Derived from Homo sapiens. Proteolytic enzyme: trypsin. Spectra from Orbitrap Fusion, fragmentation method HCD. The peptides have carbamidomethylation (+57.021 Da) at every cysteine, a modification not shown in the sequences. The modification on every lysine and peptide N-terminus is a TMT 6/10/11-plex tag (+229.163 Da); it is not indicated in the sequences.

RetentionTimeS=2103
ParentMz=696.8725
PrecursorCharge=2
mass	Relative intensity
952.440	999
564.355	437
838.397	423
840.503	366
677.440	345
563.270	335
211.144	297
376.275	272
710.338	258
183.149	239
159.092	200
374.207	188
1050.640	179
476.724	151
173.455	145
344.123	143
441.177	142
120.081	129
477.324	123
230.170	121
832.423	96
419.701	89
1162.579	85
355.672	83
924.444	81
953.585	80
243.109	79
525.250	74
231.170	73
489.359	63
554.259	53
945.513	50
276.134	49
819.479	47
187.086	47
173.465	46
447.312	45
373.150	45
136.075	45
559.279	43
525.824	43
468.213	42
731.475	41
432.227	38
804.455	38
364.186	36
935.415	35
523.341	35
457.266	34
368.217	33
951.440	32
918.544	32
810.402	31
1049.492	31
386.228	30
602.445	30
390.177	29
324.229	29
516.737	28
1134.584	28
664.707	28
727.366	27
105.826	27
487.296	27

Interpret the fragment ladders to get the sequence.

Precursor m/z = 696.8725, charge = 2+, neutral mass = 1391.730 Da.

b series read N-terminus first; origin at a proton (1.007):
b2 432.227: +431.220 = a mass that would fit D + S, after taking off the terminal +229.16
b3 563.270: +131.043 = M
b4 710.338: +147.068 = F
b5 838.397: +128.059 = Q
b6 952.440: +114.043 = N
b7 1049.492: +97.052 = P
b8 1162.579: +113.087 = L/I
Subtracting water and the last b ion from MH+: 212.15 = a mass that would fit L/I + V

So far the sequence reads {431.220}MFQNPL{212.15}, with masses in place of the unread parts. Mass does not tell L from I, so L stands for either.

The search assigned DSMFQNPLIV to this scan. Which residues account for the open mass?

Gap 431.220 -> [TMT6plex]-DS (431.222)
Gap 212.15 -> IV (212.152)
The peptide's calculated mass is 1391.732 Da.

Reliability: 99%
Interpreted peaks: {"120.08": "immonium F", "230.17": "whole tag", "231.17": "y2", "324.23": "internal PLI", "390.18": "internal FQN", "432.23": "b2", "563.27": "b3", "710.34": "b4", "810.40": "a5", "838.40": "b5", "924.44": "a6", "935.42": "b6-NH3", "952.44": "b6", "1049.49": "b7", "1134.58": "a8", "1162.58": "b8"}